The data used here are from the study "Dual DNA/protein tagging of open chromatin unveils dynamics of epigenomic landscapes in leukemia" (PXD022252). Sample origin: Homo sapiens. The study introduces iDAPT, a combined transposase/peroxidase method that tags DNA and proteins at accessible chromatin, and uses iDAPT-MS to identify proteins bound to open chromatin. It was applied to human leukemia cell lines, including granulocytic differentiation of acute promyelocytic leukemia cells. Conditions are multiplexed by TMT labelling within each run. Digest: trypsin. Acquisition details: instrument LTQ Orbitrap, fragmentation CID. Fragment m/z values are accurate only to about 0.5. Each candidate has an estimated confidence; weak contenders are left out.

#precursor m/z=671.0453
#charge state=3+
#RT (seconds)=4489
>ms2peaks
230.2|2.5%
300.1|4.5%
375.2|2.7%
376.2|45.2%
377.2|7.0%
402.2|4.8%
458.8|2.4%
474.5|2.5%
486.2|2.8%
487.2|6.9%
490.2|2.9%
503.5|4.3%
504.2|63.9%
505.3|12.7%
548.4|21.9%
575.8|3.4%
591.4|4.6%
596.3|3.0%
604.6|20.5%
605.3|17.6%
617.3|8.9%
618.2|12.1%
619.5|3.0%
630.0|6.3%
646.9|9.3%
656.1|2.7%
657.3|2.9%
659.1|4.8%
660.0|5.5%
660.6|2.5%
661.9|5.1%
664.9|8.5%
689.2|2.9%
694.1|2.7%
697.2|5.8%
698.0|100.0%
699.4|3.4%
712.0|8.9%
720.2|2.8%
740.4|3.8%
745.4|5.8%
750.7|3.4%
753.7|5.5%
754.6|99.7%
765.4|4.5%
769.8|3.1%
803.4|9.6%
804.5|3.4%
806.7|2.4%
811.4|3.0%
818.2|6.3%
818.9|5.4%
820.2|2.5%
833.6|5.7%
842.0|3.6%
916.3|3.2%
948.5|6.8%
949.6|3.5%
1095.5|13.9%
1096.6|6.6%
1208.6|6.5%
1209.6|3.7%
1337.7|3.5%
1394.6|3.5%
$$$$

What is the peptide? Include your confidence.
{"[+229.1629]-FIQSQDFLEGLQK[+229.1629]": "99%"}

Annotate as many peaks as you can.
376.2: y1; 504.2: y2; 617.3: y3; 803.4: y5; 402.2: y5(2+); 458.8: y6(2+); 490.2: b2; 618.2: b3; 833.6: b5; 948.5: b6; 1095.5: b7; 548.4: b7(2+); 1208.6: b8; 604.6: b8(2+); 1337.7: b9; 1394.6: b10; 698.0: b10(2+); 754.6: b11(2+); 486.2: y2-18; 487.2: y2-17; 657.3: y4-17; 664.9: p-18(3+); 505.3: y2 isotope; 804.5: y5 isotope; 949.6: b6 isotope; 1096.6: b7 isotope; 1209.6: b8 isotope

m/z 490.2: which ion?
What appears at m/z 490.2 is b2, namely the first 2 residues (FI), charge 1+.